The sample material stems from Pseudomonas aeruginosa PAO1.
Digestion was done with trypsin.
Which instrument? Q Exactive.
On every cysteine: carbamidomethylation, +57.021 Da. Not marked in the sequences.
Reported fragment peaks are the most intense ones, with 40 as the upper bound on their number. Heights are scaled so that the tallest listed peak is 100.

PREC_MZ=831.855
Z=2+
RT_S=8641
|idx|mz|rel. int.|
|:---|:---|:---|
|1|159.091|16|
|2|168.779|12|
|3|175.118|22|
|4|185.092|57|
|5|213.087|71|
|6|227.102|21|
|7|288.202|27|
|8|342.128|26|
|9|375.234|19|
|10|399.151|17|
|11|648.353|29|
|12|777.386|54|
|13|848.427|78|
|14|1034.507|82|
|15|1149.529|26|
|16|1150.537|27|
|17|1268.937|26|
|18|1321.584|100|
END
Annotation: 175.12: y1 +R | 288.20: y2 +I | 375.23: y3 +S | 648.35: y5 +CL | 777.39: y6 +E | 848.43: y7 +A | 1034.51: y8 +W | 1149.53: y9 +D | 1321.58: y11 +GD | 213.09: b2 +DP | 342.13: b3 +E | 399.15: b4 +G | 185.09: a2 | 227.10: int PE | 159.09: imm(W) | 1150.54: y9 M+1
Proposed peptide: DPEGDDWAECLSIR
How sure: 99%
Modifications: only the fixed ones | Molecular formula: C69H103N19O27S | Backbone bonds with an ion: 11 of 13 | Protein's organism: Pseudomonas aeruginosa | Neutral mass: 1661.695 Da | Order taken from the database: D1-P2, C10-L11